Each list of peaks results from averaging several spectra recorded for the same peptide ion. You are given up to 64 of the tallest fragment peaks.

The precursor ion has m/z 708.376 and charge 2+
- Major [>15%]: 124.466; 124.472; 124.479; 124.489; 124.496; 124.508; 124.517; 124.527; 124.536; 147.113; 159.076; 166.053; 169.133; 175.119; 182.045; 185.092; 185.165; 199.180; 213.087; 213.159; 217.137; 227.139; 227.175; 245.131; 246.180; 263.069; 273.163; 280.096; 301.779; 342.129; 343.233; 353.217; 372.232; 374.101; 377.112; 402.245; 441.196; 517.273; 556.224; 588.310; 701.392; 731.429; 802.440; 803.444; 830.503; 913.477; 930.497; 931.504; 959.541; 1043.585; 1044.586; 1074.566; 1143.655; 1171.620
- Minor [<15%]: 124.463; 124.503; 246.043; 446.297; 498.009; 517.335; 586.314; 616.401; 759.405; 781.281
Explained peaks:
mz,ion
147.113,y1 +K
246.180,y2 +V
446.297,y4 +TV
517.335,y5 +A
616.401,y6 +V
731.429,y7 +D
830.503,y8 +V
959.541,y9 +E
1074.566,y10 +D
1171.620,y11 +P
586.314,y11 2+
245.131,b2 +IM
217.137,a2
Plausible peptides:
  IMPDEVDVATVVK | confident
PTMs: none; Theoretical neutral mass: 1414.7378 Da; Protein match: Uncharacterized protein YjdI (yjdI, P0AF59); Location: 49-61; Taxon: Escherichia coli

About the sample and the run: The sample was obtained from Escherichia coli. Fragmentation method: HCD.